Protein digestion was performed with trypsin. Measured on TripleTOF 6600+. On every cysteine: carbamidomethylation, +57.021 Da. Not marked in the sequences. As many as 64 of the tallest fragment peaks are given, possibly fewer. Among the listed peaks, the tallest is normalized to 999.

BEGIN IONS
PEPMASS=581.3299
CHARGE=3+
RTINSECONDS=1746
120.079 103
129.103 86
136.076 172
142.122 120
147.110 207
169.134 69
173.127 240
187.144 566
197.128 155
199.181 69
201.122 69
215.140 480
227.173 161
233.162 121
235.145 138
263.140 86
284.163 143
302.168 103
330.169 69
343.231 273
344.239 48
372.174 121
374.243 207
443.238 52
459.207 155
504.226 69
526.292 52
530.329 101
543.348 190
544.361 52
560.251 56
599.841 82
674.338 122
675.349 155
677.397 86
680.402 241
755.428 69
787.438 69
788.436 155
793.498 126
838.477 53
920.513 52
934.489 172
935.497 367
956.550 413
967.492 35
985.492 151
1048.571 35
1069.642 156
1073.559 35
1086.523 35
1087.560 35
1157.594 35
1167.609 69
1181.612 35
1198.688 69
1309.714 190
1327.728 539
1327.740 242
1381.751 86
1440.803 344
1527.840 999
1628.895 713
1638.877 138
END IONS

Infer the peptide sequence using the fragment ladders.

The uncharged mass of the precursor at m/z 581.3299 (3+) is 1740.968 Da.

y ions in order from the C-terminus, measured from water plus a proton (19.018):
y1 147.110: +128.092 = K
y3 343.231: +196.121 = a gap, perhaps P + V
y5 543.348: +200.117 = a gap, perhaps L/I + S, or T + V
y6 680.402: +137.054 = H
y7 793.498: +113.096 = L/I
y8 956.550: +163.052 = Y
y9 1069.642: +113.092 = L/I
y10 1198.688: +129.046 = E
y11 1327.728: +129.040 = E
y12 1440.803: +113.075 = L/I
y13 1527.840: +87.037 = S
y14 1628.895: +101.055 = T
MH+ minus the last y ion: 113.08 = L/I

With a proton (1.007) as the starting point, the b ladder from the N-terminus reads:
b2 215.140: +214.133 = a gap, perhaps L/I + T
b3 302.168: +87.028 = S

Together the steps give LTSLEELYLH<gap 200.117><gap 196.121>K, with each open stretch written as its mass. Leu and Ile weigh the same, so both are written L.

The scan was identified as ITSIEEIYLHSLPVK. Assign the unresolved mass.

SL weighs 200.116, for the gap of 200.117.
PV weighs 196.121, for the gap of 196.121.
Its calculated mass is 1740.966 Da, and the precursor gives 1740.968.

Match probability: 0.99
Fragment assignments:
  147.11 y1
  343.23 y3
  543.35 y5
  680.40 y6
  793.50 y7
  956.55 y8
  1069.64 y9
  1198.69 y10
  599.84 y10 2+
  1327.73 y11
  1440.80 y12
  1527.84 y13
  1628.90 y14
  215.14 b2
  302.17 b3
  129.10 y1-H2O
  1309.71 y11-H2O
  755.43 y13-H2O 2+
  197.13 b2-H2O
  284.16 b3-H2O
  526.29 b5-H2O
  1181.61 b10-H2O
  1381.75 b12-H2O
  187.14 a2
  173.13 int SI-CO
  201.12 int SI
  372.17 int IEE
  459.21 int SIEE
  136.08 immonium Y